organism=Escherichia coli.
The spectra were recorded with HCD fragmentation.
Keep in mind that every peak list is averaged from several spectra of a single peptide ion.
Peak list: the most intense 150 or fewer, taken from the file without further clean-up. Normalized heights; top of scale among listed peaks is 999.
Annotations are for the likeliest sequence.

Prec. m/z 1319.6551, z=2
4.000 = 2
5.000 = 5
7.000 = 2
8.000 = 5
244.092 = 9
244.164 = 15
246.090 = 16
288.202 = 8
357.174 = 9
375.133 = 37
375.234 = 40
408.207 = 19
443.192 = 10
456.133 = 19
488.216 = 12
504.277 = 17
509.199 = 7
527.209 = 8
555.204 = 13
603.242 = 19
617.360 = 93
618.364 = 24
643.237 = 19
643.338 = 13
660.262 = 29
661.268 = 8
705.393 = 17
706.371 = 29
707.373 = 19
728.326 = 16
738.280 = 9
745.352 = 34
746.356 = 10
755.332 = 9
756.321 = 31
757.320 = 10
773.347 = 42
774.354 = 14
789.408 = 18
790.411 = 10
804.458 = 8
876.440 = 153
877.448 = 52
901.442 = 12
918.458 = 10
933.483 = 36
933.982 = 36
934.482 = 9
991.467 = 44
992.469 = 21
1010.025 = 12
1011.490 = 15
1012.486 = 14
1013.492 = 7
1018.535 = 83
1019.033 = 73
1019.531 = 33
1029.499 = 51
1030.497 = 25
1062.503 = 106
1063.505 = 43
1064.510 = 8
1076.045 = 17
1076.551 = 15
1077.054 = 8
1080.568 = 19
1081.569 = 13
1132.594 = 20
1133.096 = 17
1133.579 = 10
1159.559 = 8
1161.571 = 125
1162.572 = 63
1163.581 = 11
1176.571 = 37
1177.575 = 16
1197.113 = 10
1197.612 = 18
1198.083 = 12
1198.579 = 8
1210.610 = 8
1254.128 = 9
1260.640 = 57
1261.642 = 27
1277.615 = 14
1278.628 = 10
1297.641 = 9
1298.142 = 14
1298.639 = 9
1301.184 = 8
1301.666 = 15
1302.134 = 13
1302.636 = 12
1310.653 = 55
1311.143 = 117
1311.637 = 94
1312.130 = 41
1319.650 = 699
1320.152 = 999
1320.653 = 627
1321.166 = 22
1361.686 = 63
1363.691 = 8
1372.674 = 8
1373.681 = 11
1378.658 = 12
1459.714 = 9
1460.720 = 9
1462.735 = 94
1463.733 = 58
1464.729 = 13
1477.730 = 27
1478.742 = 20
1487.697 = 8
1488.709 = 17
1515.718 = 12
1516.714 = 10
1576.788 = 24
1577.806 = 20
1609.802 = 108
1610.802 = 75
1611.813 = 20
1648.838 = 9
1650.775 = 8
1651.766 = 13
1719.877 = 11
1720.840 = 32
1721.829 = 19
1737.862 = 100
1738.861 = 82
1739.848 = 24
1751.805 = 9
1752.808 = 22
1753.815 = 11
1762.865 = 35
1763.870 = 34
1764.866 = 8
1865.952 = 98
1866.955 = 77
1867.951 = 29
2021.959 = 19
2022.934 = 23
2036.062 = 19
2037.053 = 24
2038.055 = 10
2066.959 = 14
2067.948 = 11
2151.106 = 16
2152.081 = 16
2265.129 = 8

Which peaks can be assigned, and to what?
ion	m/z
y2 +IR	288.20
y3 +S	375.23
y4 +E	504.28
y5 +I	617.36
y7 +GD	789.41
y8 +S	876.44
y9 +D	991.47
y10 +A	1062.50
y11 +V	1161.57
y12 +V	1260.64
y13 +T	1361.69
y14 +T	1462.74
y15 +F	1609.80
y16 +Q	1737.86
y17 +K	1865.95
y17++	933.48
y19 +GI	2036.06
y19++	1018.54
y20++ +D	1076.05
y21++ +L	1132.59
y22++ +E	1197.11
y23++ +N	1254.13
b2 +MN	246.09
b3 +E	375.13
b4 +L	488.22
b5 +D	603.24
b6 +G	660.26
b7 +I	773.35
b8 +K	901.44
b9 +Q	1029.50
b10 +F	1176.57
b11 +T	1277.62
b12 +T	1378.66
b13 +V	1477.73
b14 +V	1576.79
b16 +AD	1762.87
b19 +SGD	2021.96
y16-NH3	1720.84
y19-NH3++	1010.03
b6-NH3	643.24
b7-H2O	755.33
b7-NH3	756.32
b13-H2O	1459.71
a7	745.35
parent-H2O++	1310.65
parent-NH3++	1311.14
parent++	1319.65
int. NE	244.09
int. NEL	357.17
y5 13C	618.36
b6 13C	661.27
a7 13C	746.36
b7-NH3 13C	757.32
b7 13C	774.35
y7 13C	790.41
y8 13C	877.45
y17++ 13C	933.98
y17++ 13C2	934.48
y9 13C	992.47
y19++ 13C	1019.03
y19++ 13C2	1019.53
b9 13C	1030.50
y10 13C	1063.51
y10 13C2	1064.51
y20++ 13C	1076.55
y20++ 13C2	1077.05
y21++ 13C	1133.10
y21++ 13C2	1133.58
y11 13C	1162.57
y11 13C2	1163.58
b10 13C	1177.58
y22++ 13C	1197.61
y12 13C	1261.64
b11 13C	1278.63
parent-NH3++ 13C	1311.64
parent-NH3++ 13C2	1312.13
parent++ 13C	1320.15
parent++ 13C2	1320.65
parent++ 13C3	1321.17
b13-H2O 13C	1460.72
y14 13C	1463.73
y14 13C2	1464.73
b13 13C	1478.74
b14 13C	1577.81
y15 13C	1610.80
y15 13C2	1611.81
y16-NH3 13C	1721.83
y16 13C	1738.86
y16 13C2	1739.85
b16 13C	1763.87
b16 13C2	1764.87
y17 13C	1866.96
y17 13C2	1867.95
b19 13C	2022.93
y19 13C	2037.05
y19 13C2	2038.06

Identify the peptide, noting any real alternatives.
MNELDGIKQFTTVVADSGDIESIR
Confidence in the match: 99%